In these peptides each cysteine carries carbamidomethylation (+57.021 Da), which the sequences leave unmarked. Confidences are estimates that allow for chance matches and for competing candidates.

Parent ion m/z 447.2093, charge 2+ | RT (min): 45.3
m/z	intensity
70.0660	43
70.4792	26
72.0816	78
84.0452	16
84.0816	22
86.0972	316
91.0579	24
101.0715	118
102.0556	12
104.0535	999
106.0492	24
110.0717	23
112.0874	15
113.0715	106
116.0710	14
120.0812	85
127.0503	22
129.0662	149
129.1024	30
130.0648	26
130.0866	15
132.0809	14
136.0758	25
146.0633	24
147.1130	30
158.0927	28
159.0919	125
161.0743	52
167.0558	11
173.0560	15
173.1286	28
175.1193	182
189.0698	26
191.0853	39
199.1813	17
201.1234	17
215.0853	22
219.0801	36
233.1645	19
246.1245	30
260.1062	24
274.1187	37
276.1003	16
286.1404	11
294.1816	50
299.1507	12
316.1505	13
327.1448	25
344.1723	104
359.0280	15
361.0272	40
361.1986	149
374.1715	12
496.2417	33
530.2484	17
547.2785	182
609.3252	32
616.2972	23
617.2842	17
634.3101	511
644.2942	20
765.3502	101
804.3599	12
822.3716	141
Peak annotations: 104.0535 (imm. M), 634.3101 (y4), 547.2785 (y3), 175.1193 (y1), 361.1986 (y2), 129.0662 (b2), 822.3716 (y6), 159.0919 (imm. W), 101.0715 (a2), 344.1723 (y2-NH3), 765.3502 (y5), 161.0743 (int GM-CO), 191.0853 (int MS-CO), 274.1187 (int SW), 219.0801 (int MS), 246.1245 (int SW-CO), 158.0927 (y1-NH3), 189.0698 (int GM), 260.1062 (b3), 616.2972 (y4-H2O), 617.2842 (y4-NH3), 530.2484 (y3-NH3), 276.1003 (int GMS), 112.0874 (imm. R-NH3), 804.3599 (y6-H2O), 374.1715 (y5-H2O^2)
Possible identities:
1. AGMSWWR, 0.99
Precursor mass error: +3.0 ppm
Intensity explained: 70%
Bonds covered: 6 of 6
Order not shown by the fragments: none

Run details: The enzyme used for digestion was trypsin. Which fragmentation method? HCD.